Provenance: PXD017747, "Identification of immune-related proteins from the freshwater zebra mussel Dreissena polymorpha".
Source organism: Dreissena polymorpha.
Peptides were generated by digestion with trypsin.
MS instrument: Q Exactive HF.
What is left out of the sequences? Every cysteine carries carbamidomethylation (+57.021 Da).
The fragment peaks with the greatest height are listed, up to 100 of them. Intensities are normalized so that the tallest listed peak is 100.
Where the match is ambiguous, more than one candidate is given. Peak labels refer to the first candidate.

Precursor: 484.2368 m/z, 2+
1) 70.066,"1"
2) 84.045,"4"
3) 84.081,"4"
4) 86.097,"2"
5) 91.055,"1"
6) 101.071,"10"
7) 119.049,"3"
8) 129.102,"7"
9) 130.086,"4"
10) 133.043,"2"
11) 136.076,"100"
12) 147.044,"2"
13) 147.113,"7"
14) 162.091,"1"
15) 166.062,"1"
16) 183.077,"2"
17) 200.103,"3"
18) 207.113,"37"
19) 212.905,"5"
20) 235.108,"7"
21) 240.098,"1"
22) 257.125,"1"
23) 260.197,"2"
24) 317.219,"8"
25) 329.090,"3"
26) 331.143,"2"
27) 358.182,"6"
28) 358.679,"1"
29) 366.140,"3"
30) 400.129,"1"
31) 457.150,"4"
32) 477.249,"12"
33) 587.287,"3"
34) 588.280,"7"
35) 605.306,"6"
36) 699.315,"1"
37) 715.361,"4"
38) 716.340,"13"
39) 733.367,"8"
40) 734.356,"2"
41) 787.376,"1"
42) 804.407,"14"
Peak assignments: 84.045 imm. Q-NH3 | 84.081 imm. K-NH3 | 86.097 imm. L/I | 101.071 imm. Q | 129.102 y_1-H2O | 130.086 y_1-NH3 | 133.043 imm. C(cam) | 136.076 imm. Y | 147.113 y_1 | 200.103 internal AQ | 207.113 a_2 | 235.108 b_2 | 257.125 internal QQ | 260.197 y_2 | 317.219 y_3 | 331.143 internal CGL | 477.249 y_4 | 588.280 y_5-NH3 | 605.306 y_5 | 716.340 y_6-NH3 | 733.367 y_6 | 787.376 y_7-NH3 | 804.407 y_7
What it could be:
  YAQQCGLK - 99%
Modified residues: only the fixed ones
Elemental formula: C41H66N12O13S
Mass error: -0.3 ppm
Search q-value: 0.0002
Protein: Uncharacterized protein (DPMN_037776, A0A9D4RML7)
Protein positions: 64-71
Protein's organism: Dreissena polymorpha
Measured neutral mass: 966.459 Da
Stretches of unproven order: none